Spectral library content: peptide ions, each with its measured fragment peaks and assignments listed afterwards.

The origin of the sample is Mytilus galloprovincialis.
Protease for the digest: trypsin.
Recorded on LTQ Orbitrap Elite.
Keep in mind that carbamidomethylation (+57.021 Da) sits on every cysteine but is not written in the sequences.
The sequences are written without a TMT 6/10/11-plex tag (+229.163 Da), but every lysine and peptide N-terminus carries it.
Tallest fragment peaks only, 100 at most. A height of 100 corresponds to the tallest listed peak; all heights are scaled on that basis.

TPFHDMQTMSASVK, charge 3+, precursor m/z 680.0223
{253.2419, 100}
{255.2611, 97}
{257.2674, 89}
{230.1703, 83} (whole tag)
{827.4233, 79} (b5)
{255.2487, 75}
{261.2690, 73}
{257.2549, 73}
{575.3387, 59} (b3)
{253.2541, 53}
{110.0712, 41} (immonium H)
{376.2758, 39} (y1)
{331.2177, 30} (b1)
{1882.0909, 25}
{845.4200, 21} (y13-H2O²⁺)
{720.4459, 17} (y5)
{547.3427, 17} (a3)
{712.3948, 16} (b4)
{562.3755, 16} (y3)
{120.0808, 14} (immonium F)
{602.3342, 14}
{992.4860, 14}
{473.2903, 13}
{402.2551, 13}
{716.3771, 13}
{303.2230, 11} (a1)
{633.4130, 11} (y4)
{253.0934, 10}
{851.4830, 10} (y6)
{1091.5547, 9}
{2038.2068, 8}
{475.3438, 8} (y2)
{733.5345, 8}
{947.6649, 7}
{958.4670, 7} (b6)
{173.1495, 6}
{755.4398, 6}
{817.4250, 6}
{975.4890, 6}
{188.1598, 5}
{792.5413, 5}
{846.6227, 5}
{790.5313, 5}
{248.1809, 5}
{351.3115, 5}
{1723.9304, 5}
{578.4175, 4}
{287.1917, 4}
{102.0548, 4}
{186.1529, 4}
{374.2595, 4}
{619.3592, 4}
{574.3363, 4}
{1046.7184, 4}
{1192.5850, 4}
{101.0708, 4} (immonium Q)
{576.4049, 4}
{497.2150, 4} (internal-PFHD)
{329.2383, 3}
{948.6543, 3}
{244.0932, 3}
{175.1564, 3}
{1727.9338, 3}
{499.3434, 3}
{952.5265, 3} (y7)
{384.2439, 3}
{132.1414, 3}
{941.0386, 3}
{136.0756, 3}
{330.2692, 3}
{473.3323, 3}
{684.3962, 3}
{301.2431, 3}
{585.2808, 3} (b8-H2O²⁺)
{201.0869, 3}
{169.0972, 2}
{1305.6606, 2}
{212.1029, 2}
{141.1025, 2}
{229.1669, 2}
{1708.9113, 2}
{400.2762, 2} (a2)
{428.3036, 2}
{1653.9098, 2}
{1725.9128, 2}
{719.4397, 2}
{157.0971, 2}
{572.2737, 2}
{1506.4092, 2}
{964.4818, 2}
{789.5338, 2}
{1063.5522, 2}
{200.6418, 2}
{597.4019, 2}
{315.2641, 2}
{689.4860, 2}
{1728.9592, 2}
{1818.2384, 2}
{575.4045, 2}
{1538.3245, 2}
ID confidence: secure, 99%

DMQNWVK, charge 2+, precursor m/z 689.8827
{261.2687, 100}
{253.2538, 85}
{259.2620, 83}
{259.2739, 70}
{251.2473, 69}
{255.2605, 68}
{230.1701, 62} (whole tag)
{253.2416, 60}
{718.3406, 37} (b4)
{345.1971, 34} (b1)
{376.2753, 30} (y1)
{604.2966, 18} (b3)
{904.4174, 18} (b5)
{1221.6224, 16}
{876.4241, 16} (a5)
{273.2126, 14}
{475.3436, 13} (y2)
{448.2418, 12} (a2)
{476.2393, 10} (b2)
{188.1596, 8}
{248.1808, 8}
{159.0915, 7} (immonium W)
{576.3014, 7} (a3)
{661.4197, 7} (y3)
{775.4646, 6} (y4)
{1034.5564, 5} (y6)
{136.0756, 5}
{110.0709, 5}
{618.3320, 5}
{1003.4823, 5} (b6)
{186.1528, 4}
{493.2635, 4}
{243.1090, 4}
{173.1497, 4}
{176.1597, 4}
{1149.5874, 4}
{273.1347, 3}
{463.3058, 3}
{859.3964, 3}
{988.4806, 3}
{120.0802, 3}
{1163.8440, 3}
{433.2964, 3}
{731.4113, 3}
{260.1061, 3}
{1135.0508, 3}
{1201.9153, 3}
{301.2064, 3}
{371.2397, 3}
{701.3110, 2} (b4-NH3)
{903.5227, 2} (y5)
{331.2181, 2}
{861.4783, 2}
{187.1258, 2}
{500.0814, 2}
{402.2549, 2}
{541.8185, 2}
{218.1496, 2}
{303.3239, 2}
{301.1298, 2}
{185.8969, 2}
{415.7517, 2}
{358.2439, 2}
{374.1509, 2} (internal-MQN)
{344.1929, 2}
{483.1088, 2}
{362.5374, 2}
{439.8361, 2}
{243.1329, 2}
{383.2981, 2}
{395.8977, 2}
{1223.6298, 2}
{360.5520, 1}
{162.3429, 1}
{249.2219, 1}
{170.5695, 1}
{167.0808, 1}
{170.3352, 1}
{176.4705, 1}
{175.1189, 1}
{186.8053, 1}
{170.3198, 1}
{200.0468, 1}
ID confidence: secure, 99%

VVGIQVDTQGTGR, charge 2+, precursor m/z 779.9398
{230.1695, 100} (whole tag)
{253.2536, 63}
{619.3146, 58} (y6)
{329.2380, 45} (b1)
{251.2473, 41}
{257.2543, 41}
{301.2430, 40} (a1)
{261.2678, 37}
{259.2612, 35}
{1400.7374, 34}
{259.2737, 34}
{1131.5729, 33} (y11)
{1230.6389, 32} (y12)
{485.3274, 31} (b3)
{255.2606, 29}
{598.4108, 26} (b4)
{1404.7542, 25}
{1403.7511, 23}
{726.4684, 21} (b5)
{940.5637, 19} (b7)
{428.3064, 15} (b2)
{175.1188, 12} (y1)
{1329.7004, 12}
{570.4166, 11} (a4)
{390.2087, 9} (y4)
{158.0921, 9} (y1-NH3)
{299.1707, 9} (internal-GIQ)
{101.0704, 8} (immonium Q)
{215.1132, 8} (y2-NH3)
{1386.7202, 8}
{961.4678, 8} (y9)
{398.2399, 7} (internal-VGIQ)
{833.4082, 7} (y8)
{575.2882, 7}
{1356.7048, 6}
{316.1609, 5} (y3-NH3)
{188.1587, 5}
{1186.6069, 5}
{373.1821, 5} (y4-NH3)
{1359.7234, 5}
{717.3163, 5} (y7-NH3)
{186.1529, 4}
{112.0866, 4} (immonium R-NH3)
{230.1140, 4}
{1384.7104, 4}
{232.1402, 4} (y2)
{400.3120, 4} (a2)
{518.2678, 4} (y5)
{173.1494, 4}
{172.1082, 4}
{825.5339, 4} (b6)
{698.4717, 4} (a5)
{1494.4465, 3}
{734.3425, 3} (y7)
{183.1127, 3}
{343.1606, 3} (internal-QVD)
{1398.9800, 3}
{328.2549, 3}
{186.0873, 3}
{501.2398, 3} (y5-NH3)
{242.1499, 3}
{1509.9807, 3}
{176.1595, 3}
{399.2696, 3}
{110.0711, 3}
{1160.0155, 3}
{333.1879, 3} (y3)
{694.4382, 3}
{1182.4457, 3}
{228.1344, 3}
{909.9260, 2}
{614.3109, 2}
{1096.5316, 2}
{1095.8154, 2}
{370.2426, 2}
{1196.9156, 2}
{159.0764, 2}
{409.1739, 2}
{882.7493, 2}
{143.1177, 2}
{792.9344, 2}
{841.3841, 2}
{621.5468, 2}
{298.1754, 2}
{598.5990, 2}
{113.0710, 2}
{445.7678, 2}
{426.1971, 2}
{229.1660, 2}
{578.6118, 2}
{514.7241, 2}
{199.1438, 2}
{376.1325, 2}
{160.1717, 2}
{439.0710, 2}
{160.9178, 2}
{287.1346, 2} (internal-TQG)
{426.5092, 2}
{270.1812, 2} (internal-VGI)
{427.3244, 1}
ID confidence: secure, 99%